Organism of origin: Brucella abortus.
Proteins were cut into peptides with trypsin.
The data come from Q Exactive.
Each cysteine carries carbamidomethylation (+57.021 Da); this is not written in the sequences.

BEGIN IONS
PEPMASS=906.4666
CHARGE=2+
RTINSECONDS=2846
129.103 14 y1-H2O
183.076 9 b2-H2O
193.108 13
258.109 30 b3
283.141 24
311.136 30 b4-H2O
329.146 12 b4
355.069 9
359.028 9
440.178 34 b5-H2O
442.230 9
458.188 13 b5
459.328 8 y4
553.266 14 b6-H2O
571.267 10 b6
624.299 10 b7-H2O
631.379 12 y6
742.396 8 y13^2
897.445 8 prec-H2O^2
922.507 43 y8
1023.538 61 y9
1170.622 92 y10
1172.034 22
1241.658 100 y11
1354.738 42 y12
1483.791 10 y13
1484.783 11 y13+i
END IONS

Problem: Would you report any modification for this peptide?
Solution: No, none.

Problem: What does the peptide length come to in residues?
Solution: Its length is 17 residues.

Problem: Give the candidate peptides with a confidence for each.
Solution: EAGAELAFTYQGDALKK (0.99)

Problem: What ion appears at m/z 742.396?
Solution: m/z 742.396 is identified as y13^2, representing the last 13 residues (ELAFTYQGDALKK), charge 2+.

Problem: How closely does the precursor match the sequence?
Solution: The calculated m/z is 906.4623, so the error is +4.7 ppm.

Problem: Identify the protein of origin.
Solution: Enoyl-[acyl-carrier-protein] reductase [NADH] (fabI-1, Q57EU5), residues 34 to 50.

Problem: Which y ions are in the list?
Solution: y4, y6, y8, y9, y10, y11, y12 and y13.